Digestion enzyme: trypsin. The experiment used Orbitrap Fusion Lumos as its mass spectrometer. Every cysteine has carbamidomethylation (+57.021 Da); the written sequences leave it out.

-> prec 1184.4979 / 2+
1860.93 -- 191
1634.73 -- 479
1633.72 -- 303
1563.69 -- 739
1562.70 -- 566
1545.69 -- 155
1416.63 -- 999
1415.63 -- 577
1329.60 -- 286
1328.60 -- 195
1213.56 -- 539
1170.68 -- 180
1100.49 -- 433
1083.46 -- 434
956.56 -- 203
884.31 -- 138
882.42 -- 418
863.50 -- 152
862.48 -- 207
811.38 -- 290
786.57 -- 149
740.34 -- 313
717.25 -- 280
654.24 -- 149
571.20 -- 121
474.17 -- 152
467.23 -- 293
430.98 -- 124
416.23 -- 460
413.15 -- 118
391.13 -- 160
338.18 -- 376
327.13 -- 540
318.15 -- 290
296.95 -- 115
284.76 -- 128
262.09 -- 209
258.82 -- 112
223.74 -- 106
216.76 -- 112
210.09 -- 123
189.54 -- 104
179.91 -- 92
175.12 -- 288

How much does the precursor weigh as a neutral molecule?
Evaluating 2 × (m/z − 1.00728) gives 2366.981 Da.

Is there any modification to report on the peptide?
Yes, it is modified: oxidation on M5 and dioxidation on W13.

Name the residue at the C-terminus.
That is arginine (R).

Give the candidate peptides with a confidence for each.
ESGAM[Oxidation]NEAFSDIW[Dioxidation]AACIEYR
P(correct): 90%
Runners-up: none

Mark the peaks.
y1	175.12
int(M[Oxidation]N)	262.09
b4-18	327.13
y2	338.18
int(M[Oxidation]NE)	391.13
y3	467.23
b5-18	474.17
b7-18	717.25
y5	740.34
y6	811.38
y7	882.42
y8-17	1083.46
y8	1100.49
y9	1213.56
y10	1328.60
y10 iso1	1329.60
y11	1415.63
y12	1562.70
y12 iso1	1563.69
y13	1633.72
y13 iso1	1634.73

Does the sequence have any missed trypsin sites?
Count: 0.